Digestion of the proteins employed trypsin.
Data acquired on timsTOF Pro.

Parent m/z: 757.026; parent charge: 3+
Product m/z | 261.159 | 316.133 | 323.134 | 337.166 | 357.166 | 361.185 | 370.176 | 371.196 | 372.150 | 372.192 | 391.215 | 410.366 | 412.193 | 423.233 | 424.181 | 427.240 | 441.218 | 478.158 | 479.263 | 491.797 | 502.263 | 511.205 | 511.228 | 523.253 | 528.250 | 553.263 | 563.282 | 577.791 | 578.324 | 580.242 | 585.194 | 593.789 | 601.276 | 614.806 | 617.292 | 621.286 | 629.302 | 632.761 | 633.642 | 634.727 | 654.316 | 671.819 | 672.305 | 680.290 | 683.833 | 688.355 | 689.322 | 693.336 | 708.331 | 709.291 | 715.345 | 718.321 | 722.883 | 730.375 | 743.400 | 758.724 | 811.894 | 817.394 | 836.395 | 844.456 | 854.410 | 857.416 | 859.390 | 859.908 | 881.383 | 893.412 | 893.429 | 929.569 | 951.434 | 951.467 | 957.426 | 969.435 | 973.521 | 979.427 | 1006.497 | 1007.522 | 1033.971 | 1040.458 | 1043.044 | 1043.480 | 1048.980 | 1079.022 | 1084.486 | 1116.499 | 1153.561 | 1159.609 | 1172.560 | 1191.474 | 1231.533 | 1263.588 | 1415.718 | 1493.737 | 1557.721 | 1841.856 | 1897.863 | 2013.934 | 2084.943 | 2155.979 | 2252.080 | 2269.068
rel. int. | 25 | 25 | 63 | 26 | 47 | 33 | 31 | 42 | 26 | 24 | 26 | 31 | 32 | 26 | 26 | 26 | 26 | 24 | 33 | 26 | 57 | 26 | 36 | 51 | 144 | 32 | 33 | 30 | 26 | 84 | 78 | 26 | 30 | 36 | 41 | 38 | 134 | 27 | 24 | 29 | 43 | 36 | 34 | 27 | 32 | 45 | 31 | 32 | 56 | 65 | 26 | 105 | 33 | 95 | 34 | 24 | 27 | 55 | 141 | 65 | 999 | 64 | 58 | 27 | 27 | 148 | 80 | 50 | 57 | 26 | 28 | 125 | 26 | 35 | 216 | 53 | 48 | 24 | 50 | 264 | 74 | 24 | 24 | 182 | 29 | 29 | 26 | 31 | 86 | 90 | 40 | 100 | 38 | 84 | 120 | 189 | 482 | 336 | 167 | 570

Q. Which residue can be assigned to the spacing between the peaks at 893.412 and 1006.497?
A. A gap of 113.085 fits leucine or isoleucine (L/I), residue mass 113.084.

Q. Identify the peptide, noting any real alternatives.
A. LAADGGAHAEIFFDPQTHTDR
Confidence in the match: 0.99

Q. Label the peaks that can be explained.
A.
int. IF	261.16
y6-H2O++	370.18
b4+	371.20
y4-NH3+	511.23
int. IFFD	523.25
y4+	528.25
y5+	629.30
b8+	693.34
b14++	708.33
b16-H2O++	811.89
y7-H2O+	836.40
y7+	854.41
y14++	857.42
b10+	893.41
y8-H2O+	951.43
y8+	969.44
b11+	1006.50
y19-H2O++	1033.97
y9+	1116.50
b12+	1153.56
y10+	1263.59
y16+	1841.86
y18+	2013.93
y19+	2084.94
y20+	2155.98
precursor+	2269.07

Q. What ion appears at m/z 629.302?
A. The annotation at m/z 629.302 is y5+, which stands for the last 5 residues (THTDR), charge 1+.

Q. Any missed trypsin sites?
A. Missed cleavages: none.